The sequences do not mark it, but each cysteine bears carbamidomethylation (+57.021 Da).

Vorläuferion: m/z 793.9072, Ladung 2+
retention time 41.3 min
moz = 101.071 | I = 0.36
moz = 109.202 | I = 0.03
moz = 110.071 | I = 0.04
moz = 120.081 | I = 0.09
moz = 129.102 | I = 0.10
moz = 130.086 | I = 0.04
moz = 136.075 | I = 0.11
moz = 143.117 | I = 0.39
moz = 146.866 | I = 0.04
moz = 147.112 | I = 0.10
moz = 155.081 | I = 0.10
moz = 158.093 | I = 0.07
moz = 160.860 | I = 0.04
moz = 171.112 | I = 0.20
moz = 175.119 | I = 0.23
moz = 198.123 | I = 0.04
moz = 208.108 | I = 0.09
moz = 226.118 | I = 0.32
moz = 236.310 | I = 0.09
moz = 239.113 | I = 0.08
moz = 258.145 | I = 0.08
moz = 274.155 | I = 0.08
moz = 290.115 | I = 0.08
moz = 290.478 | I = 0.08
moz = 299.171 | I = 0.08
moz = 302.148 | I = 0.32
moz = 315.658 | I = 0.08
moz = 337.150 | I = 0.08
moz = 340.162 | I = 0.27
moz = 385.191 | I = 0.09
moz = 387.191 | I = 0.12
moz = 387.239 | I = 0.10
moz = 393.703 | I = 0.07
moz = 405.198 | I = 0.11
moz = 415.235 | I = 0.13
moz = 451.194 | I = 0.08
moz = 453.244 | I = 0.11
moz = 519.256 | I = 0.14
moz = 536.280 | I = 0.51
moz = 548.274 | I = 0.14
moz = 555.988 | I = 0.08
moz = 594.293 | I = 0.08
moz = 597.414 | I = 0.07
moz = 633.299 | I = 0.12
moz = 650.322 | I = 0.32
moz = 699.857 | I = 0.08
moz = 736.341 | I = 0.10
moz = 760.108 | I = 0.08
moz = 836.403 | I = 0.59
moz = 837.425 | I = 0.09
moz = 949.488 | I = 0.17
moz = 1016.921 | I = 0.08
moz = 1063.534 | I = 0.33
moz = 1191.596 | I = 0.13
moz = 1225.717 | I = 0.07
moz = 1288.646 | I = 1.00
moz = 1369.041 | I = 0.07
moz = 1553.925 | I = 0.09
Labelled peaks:
175.119 → y1 +R
536.280 → y4 +PTY
650.322 → y5 +N
836.403 → y6 +W
949.488 → y7 +L
1063.534 → y8 +N
1191.596 → y9 +Q
1288.646 → y10 +P
171.112 → b2 +GL
299.171 → b3 +Q
158.093 → y1-NH3
519.256 → y4-NH3
633.299 → y5-NH3
699.857 → y11-H2O²⁺
143.117 → a2
198.123 → int(QP-CO)
226.118 → int(QP)
340.162 → int(PQN)
453.244 → int(PQNL)
101.071 → imm(Q)
136.075 → imm(Y)
Candidate sequences:
* GLQPQNLWNPTYR (99%)
Modifications: none
Elemental formula: C72H107N21O20
Bonds covered: 9 of 12
Observed mass: 1585.800 Da
Residues whose order the peaks leave open: G1-L2, P10-Y12

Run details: Conditions of this sample: run type: standard. Note that fragmentation was by HCD. Material: synthetic peptides.